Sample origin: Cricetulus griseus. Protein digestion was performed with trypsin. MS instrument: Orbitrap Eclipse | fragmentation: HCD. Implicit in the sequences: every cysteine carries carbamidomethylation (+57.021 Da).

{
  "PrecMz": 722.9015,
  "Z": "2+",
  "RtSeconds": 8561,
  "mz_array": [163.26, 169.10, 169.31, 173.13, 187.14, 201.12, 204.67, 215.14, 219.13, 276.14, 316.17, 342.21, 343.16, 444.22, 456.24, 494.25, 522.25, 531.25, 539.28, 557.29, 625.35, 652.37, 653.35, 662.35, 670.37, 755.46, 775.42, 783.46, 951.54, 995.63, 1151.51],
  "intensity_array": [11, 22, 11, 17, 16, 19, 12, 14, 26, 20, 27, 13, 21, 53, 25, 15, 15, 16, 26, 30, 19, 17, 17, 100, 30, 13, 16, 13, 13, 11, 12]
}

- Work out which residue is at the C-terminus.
  That is leucine or isoleucine (L/I).

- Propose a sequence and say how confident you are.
    ITLNDLIPAFQSL 0.99

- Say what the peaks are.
  219.13 y2; 494.25 y4; 662.35 y6; 775.42 y7; 215.14 b2; 557.29 b5; 670.37 b6; 783.46 b7; 951.54 b9; 201.12 y2-H2O; 539.28 b5-H2O; 652.37 b6-H2O; 653.35 b6-NH3; 187.14 a2; 755.46 a7; 169.10 int(PA); 316.17 int(PAF); 343.16 int(LND); 444.22 int(PAFQ); 456.24 int(LNDL); 531.25 int(PAFQS)

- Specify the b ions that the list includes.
  b2, b5, b6, b7 and b9.